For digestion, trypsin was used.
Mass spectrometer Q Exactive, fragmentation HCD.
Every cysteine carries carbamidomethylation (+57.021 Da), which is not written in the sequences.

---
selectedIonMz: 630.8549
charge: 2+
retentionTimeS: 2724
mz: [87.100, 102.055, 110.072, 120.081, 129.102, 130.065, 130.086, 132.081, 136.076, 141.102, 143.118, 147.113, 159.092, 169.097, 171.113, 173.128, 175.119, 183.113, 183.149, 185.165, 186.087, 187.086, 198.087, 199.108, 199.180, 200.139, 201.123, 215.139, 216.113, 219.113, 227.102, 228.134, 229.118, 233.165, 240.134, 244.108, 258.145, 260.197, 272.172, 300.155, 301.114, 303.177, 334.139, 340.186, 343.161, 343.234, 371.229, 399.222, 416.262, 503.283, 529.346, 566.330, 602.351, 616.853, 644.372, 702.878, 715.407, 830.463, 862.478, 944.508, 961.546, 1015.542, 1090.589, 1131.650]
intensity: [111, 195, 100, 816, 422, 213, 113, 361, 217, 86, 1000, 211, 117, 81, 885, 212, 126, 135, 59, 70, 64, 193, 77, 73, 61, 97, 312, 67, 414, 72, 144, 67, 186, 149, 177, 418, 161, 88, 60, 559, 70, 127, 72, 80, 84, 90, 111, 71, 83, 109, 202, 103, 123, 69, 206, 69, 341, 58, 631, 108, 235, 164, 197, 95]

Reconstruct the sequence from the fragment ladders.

Precursor: m/z 630.8549; charge: 2+; neutral mass: 1259.695 Da.

y-ion ladder, read starting at the C-terminus, from H2O plus a proton (19.018):
y2 303.177: +284.159 = perhaps Q + R (order unknown)
y3 416.262: +113.085 = L/I
y4 529.346: +113.084 = L/I
y5 644.372: +115.026 = D
y6 715.407: +71.035 = A
y7 862.478: +147.071 = F
y8 961.546: +99.068 = V
y9 1090.589: +129.043 = E
The whole peptide (MH+) lies 170.11 above the last y ion, matching perhaps A + V, or G + L/I (order unknown)

The b-ion series, read from the N-terminus, with a start of 1.007 (one proton):
b2 171.113: +170.106 = perhaps A + V, or G + L/I (order unknown)
b3 300.155: +129.042 = E
b4 399.222: +99.067 = V

From these steps alone: (170.106 Da)EVFADLL(284.159 Da). L is written for L/I.

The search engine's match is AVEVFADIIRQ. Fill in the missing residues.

The gap of 170.106 is AV, calculated 170.106.
The gap of 284.159 is RQ, calculated 284.160.
The peptide's calculated mass is 1259.687 Da.

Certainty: 99%
Fragment matches: imm E 102.06, imm F 120.08, a2 143.12, b2 171.11, VE-28 internal 201.12, FA internal 219.11, VE internal 229.12, b3 300.16, y2 303.18, FAD internal 334.14, a4 371.23, b4 399.22, y3 416.26, y4 529.35, y5 644.37, y6 715.41, y7 862.48, y8 961.55, y9 1090.59